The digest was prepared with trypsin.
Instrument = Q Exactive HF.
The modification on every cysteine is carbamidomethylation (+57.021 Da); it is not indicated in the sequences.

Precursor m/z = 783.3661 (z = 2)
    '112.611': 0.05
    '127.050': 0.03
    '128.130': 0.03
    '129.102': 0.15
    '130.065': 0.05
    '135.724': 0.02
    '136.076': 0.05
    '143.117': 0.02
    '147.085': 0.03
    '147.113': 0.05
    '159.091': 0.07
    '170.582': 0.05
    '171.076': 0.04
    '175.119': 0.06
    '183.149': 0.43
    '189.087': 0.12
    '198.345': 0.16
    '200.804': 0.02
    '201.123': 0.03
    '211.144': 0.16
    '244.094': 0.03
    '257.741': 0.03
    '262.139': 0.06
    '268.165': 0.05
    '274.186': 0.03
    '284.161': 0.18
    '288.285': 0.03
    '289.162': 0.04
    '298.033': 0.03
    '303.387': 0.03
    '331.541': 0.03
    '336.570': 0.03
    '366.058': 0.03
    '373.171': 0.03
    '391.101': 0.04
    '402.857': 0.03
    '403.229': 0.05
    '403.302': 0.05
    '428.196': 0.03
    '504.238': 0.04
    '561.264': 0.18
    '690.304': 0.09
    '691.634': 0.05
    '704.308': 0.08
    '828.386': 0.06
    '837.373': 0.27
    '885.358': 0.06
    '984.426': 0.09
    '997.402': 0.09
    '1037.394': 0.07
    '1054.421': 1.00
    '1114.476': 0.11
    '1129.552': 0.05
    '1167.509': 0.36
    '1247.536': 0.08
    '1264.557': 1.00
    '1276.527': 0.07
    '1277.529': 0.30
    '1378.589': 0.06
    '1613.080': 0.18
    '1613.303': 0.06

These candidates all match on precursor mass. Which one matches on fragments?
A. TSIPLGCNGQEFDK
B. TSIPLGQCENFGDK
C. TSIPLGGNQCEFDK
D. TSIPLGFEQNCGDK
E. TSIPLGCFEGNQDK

E = TSIPLGCFEGNQDK. Ion types: b and y; matched: 8 for A, 7 for B, 7 for C, 7 for D and 11 for E.

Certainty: high, 99%
Fragment assignments: 129.102 is y1-H2O; 147.113 is y1; 171.076 is b2-H2O; 183.149 is int IP-CO; 189.087 is b2; 201.123 is int SI; 211.144 is int IP; 244.094 is int QD; 262.139 is y2; 268.165 is int PLG; 284.161 is b3-H2O; 373.171 is y3-NH3; 428.196 is int PLGC; 504.238 is y4; 561.264 is y5; 690.304 is y6; 704.308 is int PLGCFE; 837.373 is y7; 997.402 is y8; 1037.394 is y9-NH3; 1054.421 is y9; 1167.509 is y10; 1247.536 is y11-NH3; 1264.557 is y11